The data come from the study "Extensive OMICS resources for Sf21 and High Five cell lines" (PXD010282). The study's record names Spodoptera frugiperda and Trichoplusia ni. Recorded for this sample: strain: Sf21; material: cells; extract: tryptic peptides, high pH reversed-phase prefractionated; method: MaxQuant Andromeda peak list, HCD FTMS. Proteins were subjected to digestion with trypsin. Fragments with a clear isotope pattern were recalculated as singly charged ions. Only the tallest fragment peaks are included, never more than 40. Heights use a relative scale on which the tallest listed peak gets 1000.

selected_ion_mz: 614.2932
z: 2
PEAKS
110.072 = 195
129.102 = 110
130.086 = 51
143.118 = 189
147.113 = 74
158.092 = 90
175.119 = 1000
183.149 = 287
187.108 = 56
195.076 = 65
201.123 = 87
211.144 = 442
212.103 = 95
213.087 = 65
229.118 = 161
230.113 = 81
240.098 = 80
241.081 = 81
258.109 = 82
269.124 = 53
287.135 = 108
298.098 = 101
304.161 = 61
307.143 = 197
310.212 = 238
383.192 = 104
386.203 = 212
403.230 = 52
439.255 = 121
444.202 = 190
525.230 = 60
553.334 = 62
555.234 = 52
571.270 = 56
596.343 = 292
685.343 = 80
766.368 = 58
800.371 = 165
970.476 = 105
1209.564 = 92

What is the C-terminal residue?
K = lysine.

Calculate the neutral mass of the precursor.
Subtract 1.00728 from the m/z and multiply the result by 2: 1226.572 Da.

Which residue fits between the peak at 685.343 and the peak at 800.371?
The peaks are 115.028 apart, matching aspartate (D) with residue mass 115.027.

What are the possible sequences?
QEGIDLQHC[Carbamidomethyl]K
Conf.: 0.99

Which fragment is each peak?
307.143  y2+
110.072  immonium H
444.202  y3+
800.371  y6+
129.102  y1-H2O+
287.135  a3+
970.476  y8+
258.109  b2+
230.113  a2+
241.081  b2-NH3+
685.343  y5+
240.098  b2-H2O+
147.113  y1+
525.230  b5-H2O+
766.368  b7-H2O+
555.234  y4-NH3+
130.086  y1-NH3+

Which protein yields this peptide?
Uncharacterized protein LOC118279355 (LOC118279355, A0A9R0DI96, Spodoptera frugiperda), residues 154 to 163; number of other genes with the same peptide: 1.

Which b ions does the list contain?
b2.

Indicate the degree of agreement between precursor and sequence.
Error in ppm: +0.4 (calculated m/z 614.2930).